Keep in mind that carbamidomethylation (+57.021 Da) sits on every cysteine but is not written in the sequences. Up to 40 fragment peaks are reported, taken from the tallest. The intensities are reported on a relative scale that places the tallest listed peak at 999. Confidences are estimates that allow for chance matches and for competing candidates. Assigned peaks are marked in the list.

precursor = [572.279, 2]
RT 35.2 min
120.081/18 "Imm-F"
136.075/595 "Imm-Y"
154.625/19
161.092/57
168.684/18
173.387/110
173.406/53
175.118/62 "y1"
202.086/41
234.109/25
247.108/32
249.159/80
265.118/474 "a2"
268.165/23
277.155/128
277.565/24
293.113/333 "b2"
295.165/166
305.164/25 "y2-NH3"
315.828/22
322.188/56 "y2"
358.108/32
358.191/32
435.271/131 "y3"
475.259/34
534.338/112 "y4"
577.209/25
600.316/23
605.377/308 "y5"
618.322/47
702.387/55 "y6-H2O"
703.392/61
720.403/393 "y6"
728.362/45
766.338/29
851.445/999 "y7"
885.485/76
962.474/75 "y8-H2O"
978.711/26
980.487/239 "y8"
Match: YEMDAVLFR (prob. 99%)
Theoretical neutral mass: 1142.5430 Da | Bond coverage: 8 of 8 | Measured neutral mass: 1142.543 Da

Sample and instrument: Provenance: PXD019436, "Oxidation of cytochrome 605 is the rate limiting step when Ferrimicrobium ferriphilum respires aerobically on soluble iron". The sample was taken from Ferrimicrobium acidiphilum DSM 19497. Conditions of this sample: run type: fraction series; strain: DSM 19497; material: cells; fraction: basic reverse phase fraction 10. For digestion, trypsin was used. Measured on Orbitrap Fusion (HCD).